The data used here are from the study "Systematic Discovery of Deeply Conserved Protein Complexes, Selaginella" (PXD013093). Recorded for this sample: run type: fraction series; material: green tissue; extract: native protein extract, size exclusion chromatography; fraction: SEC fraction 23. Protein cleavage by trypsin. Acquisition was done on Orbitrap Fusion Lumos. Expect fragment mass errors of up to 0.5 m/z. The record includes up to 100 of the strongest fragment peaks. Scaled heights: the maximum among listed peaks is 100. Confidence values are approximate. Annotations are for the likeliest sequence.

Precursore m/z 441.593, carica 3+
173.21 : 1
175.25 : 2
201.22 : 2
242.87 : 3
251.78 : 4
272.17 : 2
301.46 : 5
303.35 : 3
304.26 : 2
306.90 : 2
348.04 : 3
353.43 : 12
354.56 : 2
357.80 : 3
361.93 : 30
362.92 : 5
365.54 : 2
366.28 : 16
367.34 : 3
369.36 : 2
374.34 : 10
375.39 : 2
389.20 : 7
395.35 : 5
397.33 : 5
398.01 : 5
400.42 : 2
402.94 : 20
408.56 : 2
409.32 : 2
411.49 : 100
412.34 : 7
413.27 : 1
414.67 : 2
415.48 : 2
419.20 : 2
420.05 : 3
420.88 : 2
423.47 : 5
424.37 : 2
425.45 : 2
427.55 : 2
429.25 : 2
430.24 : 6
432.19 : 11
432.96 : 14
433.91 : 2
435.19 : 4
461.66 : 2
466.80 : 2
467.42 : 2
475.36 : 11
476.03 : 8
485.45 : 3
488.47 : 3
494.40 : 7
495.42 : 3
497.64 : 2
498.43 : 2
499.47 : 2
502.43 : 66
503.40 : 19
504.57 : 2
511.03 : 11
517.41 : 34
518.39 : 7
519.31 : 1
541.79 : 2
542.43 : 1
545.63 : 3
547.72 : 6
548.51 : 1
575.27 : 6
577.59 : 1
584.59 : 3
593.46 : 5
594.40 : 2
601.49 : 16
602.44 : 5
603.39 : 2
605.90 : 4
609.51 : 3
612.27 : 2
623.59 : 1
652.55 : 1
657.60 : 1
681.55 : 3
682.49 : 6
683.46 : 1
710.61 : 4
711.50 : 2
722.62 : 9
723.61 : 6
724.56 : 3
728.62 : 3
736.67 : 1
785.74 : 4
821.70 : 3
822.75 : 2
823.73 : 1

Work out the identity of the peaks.
303.35	y2 +QR
374.34	y3 +A
502.43	y4 +Q
601.49	y5 +V
609.51	b6
722.62	b7 +L
361.93	b7 2+
821.70	b8 +V
411.49	b8 2+
475.36	b9 2+ +Q
511.03	b10 2+ +A
375.39	y3 isotope
503.40	y4 isotope
602.44	y5 isotope

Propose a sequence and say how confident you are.
GRLPANLVQAQR - secure, 99%

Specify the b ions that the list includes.
b6, b7, b8, b9 and b10.

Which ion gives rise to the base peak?
The annotation at m/z 411.49 is b8 2+, which stands for the first 8 residues (GRLPANLV), charge 2+.